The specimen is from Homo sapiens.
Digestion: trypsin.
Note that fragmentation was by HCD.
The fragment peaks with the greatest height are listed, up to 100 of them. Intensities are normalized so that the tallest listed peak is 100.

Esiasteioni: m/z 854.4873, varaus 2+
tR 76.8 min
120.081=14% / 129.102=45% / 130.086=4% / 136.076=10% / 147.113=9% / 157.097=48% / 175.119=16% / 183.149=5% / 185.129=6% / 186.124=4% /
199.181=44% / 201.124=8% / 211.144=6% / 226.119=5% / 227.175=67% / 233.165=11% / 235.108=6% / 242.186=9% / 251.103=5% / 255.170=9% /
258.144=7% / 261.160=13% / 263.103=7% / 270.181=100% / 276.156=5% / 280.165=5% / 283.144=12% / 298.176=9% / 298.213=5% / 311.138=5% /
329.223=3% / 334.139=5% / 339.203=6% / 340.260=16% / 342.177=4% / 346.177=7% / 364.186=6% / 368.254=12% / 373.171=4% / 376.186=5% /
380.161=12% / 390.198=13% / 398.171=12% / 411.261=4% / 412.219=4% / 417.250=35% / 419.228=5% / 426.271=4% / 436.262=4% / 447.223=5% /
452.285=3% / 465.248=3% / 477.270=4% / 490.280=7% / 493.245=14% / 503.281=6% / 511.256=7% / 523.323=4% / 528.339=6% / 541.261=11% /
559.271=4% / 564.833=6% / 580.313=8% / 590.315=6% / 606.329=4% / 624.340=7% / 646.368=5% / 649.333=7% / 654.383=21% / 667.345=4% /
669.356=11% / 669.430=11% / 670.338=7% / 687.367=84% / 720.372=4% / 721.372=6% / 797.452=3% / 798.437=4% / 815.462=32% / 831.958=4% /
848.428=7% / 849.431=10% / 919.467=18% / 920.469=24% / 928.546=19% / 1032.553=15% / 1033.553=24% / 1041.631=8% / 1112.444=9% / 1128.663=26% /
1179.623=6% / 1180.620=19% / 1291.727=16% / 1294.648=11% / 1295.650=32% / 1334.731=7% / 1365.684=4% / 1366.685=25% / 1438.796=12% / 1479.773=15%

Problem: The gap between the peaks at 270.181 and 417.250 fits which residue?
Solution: Spacing 147.069 -> phenylalanine (F), residue mass 147.068.

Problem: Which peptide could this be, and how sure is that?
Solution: {"(carb)-IIFYSLIKPSINEK": "99%"}

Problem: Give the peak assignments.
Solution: immonium F (120.08), a1 (129.10), y1-NH3 (130.09), immonium Y (136.08), y1 (147.11), b1 (157.10), LI-CO internal (199.18), SL internal (201.12), LI internal (227.18), IF-CO internal (233.17), a2 (242.19), YS internal (251.10), y2-H2O (258.14), IF internal (261.16), b2 (270.18), y2 (276.16), PSI-H2O internal (280.17), FY-CO internal (283.14), PSI internal (298.18), FY internal (311.14), YSL-H2O internal (346.18), YSL internal (364.19), y3-NH3 (373.17), FYS-H2O internal (380.16), y3 (390.20), FYS internal (398.17), PSIN internal (412.22), b3 (417.25), IKPS internal (426.27), YSLI internal (477.27), y4 (503.28), IFYS internal (511.26), PSINE internal (541.26), y10 2+ (564.83), b4 (580.31), y5 (590.32), y11 2+ (646.37), b5-H2O (649.33), b5 (667.35), y6-H2O (669.36), y6-NH3 (670.34), y6 (687.37), y7-H2O (797.45), y7-NH3 (798.44), y7 (815.46), y8 (928.55), y9 (1041.63), y10 (1128.66), y11 (1291.73), y12 (1438.80)

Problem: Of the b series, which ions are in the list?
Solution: b1, b2, b3, b4 and b5.

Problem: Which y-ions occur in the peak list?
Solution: y1, y2, y3, y4, y5, y6, y7, y8, y9, y10, y11 and y12.

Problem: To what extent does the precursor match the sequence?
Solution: The m/z should be 854.4876 in theory, so the error is -0.4 ppm.